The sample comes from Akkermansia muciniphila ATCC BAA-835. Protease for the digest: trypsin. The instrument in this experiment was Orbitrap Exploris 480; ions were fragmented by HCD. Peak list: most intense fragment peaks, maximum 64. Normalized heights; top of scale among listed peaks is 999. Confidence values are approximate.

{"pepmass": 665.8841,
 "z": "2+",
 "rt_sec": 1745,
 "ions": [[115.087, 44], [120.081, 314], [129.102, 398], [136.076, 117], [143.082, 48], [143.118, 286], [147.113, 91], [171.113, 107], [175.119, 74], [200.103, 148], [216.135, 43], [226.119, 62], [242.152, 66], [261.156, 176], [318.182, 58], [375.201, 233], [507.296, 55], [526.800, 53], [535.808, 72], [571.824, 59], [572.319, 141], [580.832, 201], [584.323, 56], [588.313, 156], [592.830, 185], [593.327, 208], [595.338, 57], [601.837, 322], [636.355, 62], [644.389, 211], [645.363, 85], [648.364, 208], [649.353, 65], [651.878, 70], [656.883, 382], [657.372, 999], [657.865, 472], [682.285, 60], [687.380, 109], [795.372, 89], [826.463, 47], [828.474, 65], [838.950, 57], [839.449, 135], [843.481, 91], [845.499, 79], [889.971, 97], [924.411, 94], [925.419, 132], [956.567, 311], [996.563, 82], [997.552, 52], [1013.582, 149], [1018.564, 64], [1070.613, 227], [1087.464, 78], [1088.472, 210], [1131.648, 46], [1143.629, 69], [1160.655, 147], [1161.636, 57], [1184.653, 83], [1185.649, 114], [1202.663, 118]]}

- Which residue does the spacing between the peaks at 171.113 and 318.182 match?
  Difference 147.069, in line with phenylalanine (F) (residue mass 147.068).

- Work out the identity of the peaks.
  {"175.119": "y1+", "687.380": "y5+", "843.481": "y6+", "956.567": "y7+", "1013.582": "y8+", "507.296": "y8++", "1160.655": "y9+", "580.832": "y9++", "171.113": "b2+", "318.182": "b3+", "375.201": "b4+", "644.389": "b6+", "826.463": "y6-NH3+", "996.563": "y8-NH3+", "1143.629": "y9-NH3+", "571.824": "y9-H2O++", "572.319": "y9-NH3++", "143.118": "a2+", "656.883": "precursor-H2O++", "657.372": "precursor-NH3++", "120.081": "immonium F"}

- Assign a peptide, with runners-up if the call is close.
  AVFGLRRIQDR
Chance of being right: 0.90
Close rivals: none found

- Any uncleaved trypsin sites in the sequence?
  2; cleavage was missed after R6 and R7.

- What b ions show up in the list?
  b2, b3, b4 and b6.

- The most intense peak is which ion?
  mz=657.372; ion=precursor-NH3++; description=the whole peptide after loss of ammonia